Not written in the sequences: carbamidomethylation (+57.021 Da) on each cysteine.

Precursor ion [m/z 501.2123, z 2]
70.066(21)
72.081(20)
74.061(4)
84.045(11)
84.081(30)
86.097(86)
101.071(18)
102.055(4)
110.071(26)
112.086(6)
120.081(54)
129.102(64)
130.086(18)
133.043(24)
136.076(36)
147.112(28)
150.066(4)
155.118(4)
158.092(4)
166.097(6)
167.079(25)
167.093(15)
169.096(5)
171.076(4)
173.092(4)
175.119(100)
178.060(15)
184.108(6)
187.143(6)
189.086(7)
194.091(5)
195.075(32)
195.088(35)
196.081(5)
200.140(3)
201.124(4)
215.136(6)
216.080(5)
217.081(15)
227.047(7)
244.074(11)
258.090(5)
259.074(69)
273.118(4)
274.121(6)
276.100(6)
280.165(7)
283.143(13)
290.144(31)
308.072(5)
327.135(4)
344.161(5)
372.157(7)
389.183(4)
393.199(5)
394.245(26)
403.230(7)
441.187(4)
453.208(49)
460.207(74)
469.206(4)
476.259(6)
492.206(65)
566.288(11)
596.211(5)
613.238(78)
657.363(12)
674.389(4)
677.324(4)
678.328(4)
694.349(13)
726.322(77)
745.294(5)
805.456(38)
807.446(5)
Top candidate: QM(ox)LCYDR [99%]
Modified residues: oxidation on M2 | Formula: C40H64N12O14S2 | Matched intensity: 48% | Backbone bonds with an ion: 5 of 6 | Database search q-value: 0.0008 | Taxon: Nasonia vitripennis | Observed mass: 1000.410 Da
Annotation:
- y1, 175.119
- y2, 290.144
- y3, 453.208
- y4, 613.238
- y5, 726.322
- b2, 276.100
- b3, 389.183
- y1-NH3, 158.092
- y2-NH3, 273.118
- y4-NH3, 596.211
- b2-H2O, 258.090
- b2-NH3, 259.074
- b3-NH3, 372.157
- a1, 101.071
- parent-H2O++, 492.206
- internal LC, 274.121
- immonium Q-NH3, 84.045
- immonium L/I, 86.097
- immonium R-NH3, 112.086
- immonium C(cam), 133.043
- immonium Y, 136.076

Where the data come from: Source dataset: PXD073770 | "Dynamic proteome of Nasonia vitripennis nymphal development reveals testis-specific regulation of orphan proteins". organism=Nasonia vitripennis. Proteolysis: trypsin. The mass spectrometer used for acquisition was Q Exactive HF.